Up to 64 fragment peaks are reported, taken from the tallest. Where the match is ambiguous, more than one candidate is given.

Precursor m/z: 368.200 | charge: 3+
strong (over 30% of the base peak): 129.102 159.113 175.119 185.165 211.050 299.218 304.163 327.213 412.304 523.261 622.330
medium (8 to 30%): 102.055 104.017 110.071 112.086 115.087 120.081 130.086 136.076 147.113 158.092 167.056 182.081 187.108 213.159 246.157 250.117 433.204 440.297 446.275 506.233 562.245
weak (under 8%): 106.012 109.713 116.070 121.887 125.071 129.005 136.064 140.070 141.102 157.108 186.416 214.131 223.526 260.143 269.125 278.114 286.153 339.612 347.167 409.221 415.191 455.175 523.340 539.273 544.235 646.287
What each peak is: y1+ 175.119, b3+ 327.213, a3+ 299.218, a4+ 412.304, y2+ 304.163, y1-NH3+ 158.092, b4+ 440.297, immonium R-NH3 112.086, immonium E 102.055, y4+ 562.245, y3+ 433.204, y1-H2O+ 157.108, b2+ 214.131, y4-H2O+ 544.235, y3-H2O+ 415.191, y2-H2O+ 286.153, b5-H2O+ 523.340
Proposed sequence: RGLITEEER
Match probability: 99%
Mods: none
Theoretical neutral mass: 1101.5778 Da
Intensity explained: 37%
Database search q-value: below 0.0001
Protein's organism: Bacillus subtilis
Neutral mass: 1101.578 Da

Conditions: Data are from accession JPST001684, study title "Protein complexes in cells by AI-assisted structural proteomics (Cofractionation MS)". The sample material stems from Bacillus subtilis subsp. subtilis str. 168. Sample details: strain: 168. Proteins were digested with trypsin. Measurements were performed with Q Exactive as the instrument.